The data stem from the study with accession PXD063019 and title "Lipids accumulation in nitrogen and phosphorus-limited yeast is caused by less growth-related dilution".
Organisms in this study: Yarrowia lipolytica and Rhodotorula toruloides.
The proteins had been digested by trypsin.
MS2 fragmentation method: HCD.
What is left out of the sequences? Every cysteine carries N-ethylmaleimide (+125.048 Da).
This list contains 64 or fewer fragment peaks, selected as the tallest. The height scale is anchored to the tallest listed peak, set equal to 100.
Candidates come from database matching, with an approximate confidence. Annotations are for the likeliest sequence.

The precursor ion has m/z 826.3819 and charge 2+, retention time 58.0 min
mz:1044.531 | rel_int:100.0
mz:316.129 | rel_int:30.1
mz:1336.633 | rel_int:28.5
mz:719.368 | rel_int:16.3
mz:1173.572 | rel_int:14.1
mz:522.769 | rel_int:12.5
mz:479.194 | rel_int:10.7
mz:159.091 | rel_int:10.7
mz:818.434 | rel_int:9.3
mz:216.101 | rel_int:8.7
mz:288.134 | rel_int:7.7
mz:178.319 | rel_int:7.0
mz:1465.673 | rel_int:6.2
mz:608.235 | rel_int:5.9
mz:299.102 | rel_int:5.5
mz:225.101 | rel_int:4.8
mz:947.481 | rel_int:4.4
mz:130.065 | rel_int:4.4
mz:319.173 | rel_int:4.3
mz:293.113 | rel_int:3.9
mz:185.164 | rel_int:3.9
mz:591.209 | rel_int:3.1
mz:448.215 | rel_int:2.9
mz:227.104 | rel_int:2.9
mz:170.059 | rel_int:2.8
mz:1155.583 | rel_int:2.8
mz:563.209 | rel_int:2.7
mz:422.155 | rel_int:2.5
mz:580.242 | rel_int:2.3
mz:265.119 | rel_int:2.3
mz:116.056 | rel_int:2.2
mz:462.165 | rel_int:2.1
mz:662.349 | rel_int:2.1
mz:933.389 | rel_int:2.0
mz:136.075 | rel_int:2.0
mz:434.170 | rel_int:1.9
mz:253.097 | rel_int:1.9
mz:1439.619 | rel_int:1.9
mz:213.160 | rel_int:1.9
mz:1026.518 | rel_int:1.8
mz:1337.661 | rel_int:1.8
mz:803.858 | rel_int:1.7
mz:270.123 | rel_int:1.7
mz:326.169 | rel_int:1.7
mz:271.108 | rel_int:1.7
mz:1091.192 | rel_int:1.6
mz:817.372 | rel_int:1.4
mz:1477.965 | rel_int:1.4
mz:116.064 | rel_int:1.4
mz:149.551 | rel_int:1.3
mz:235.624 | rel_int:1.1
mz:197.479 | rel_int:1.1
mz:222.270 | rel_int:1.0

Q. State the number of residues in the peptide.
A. The peptide is 14 residues long.

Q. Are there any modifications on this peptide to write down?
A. No, there is none to report.

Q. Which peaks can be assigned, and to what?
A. 136.075 (immonium Y); 159.091 (immonium W); 227.104 (int EP); 265.119 (int EY-28); 288.134 (a2); 293.113 (int EY); 316.129 (b2); 319.173 (y3); 326.169 (int PEV); 422.155 (int EYE); 448.215 (y4); 479.194 (b3); 522.769 (y10^2); 580.242 (a4); 608.235 (b4); 662.349 (y6); 719.368 (y7); 817.372 (parent-18^2); 818.434 (y8); 933.389 (b7); 947.481 (y9); 1026.518 (y10-18); 1044.531 (y10); 1173.572 (y11); 1336.633 (y12); 1465.673 (y13)

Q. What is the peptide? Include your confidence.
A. WEYEPEVGTIEGSR
Match confidence: 0.99

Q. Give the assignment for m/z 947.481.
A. The identity of the m/z 947.481 peak is y9: the last 9 residues (EVGTIEGSR), charge 1+.

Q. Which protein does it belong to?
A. coproporphyrinogen oxidase (AAT19DRAFT_14197, A0A2T0AAY9, Rhodotorula toruloides), residues 443 to 456 (other genes whose proteins hold it: 1).

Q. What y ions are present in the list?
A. y3, y4, y6, y7, y8, y9, y10, y11, y12 and y13.